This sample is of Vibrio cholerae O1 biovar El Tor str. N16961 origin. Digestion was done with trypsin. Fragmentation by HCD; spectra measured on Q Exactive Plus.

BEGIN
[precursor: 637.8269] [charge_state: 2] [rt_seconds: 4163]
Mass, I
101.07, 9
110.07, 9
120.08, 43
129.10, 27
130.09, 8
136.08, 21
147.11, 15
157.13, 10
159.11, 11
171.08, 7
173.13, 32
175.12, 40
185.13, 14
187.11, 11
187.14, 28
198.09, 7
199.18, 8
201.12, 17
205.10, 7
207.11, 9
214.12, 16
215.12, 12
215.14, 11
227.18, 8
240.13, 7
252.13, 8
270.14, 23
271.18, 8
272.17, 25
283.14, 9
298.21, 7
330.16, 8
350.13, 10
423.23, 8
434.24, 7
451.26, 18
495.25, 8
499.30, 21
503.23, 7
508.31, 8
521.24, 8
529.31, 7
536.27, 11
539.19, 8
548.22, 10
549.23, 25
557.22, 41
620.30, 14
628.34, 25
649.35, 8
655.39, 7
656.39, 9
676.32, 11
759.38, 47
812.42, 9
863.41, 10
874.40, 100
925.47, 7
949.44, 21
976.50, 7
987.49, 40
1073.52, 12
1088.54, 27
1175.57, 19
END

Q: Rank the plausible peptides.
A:
#1 VSTLDMENLPR, very high

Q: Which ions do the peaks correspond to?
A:
a2	159.11
y1	175.12
b2	187.11
b3-H2O	270.14
y2	272.17
internal TLD	330.16
y4	499.30
y5	628.34
y6	759.38
y7	874.40
y8	987.49
y9	1088.54
y10	1175.57

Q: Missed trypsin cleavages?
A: Missed sites: 0.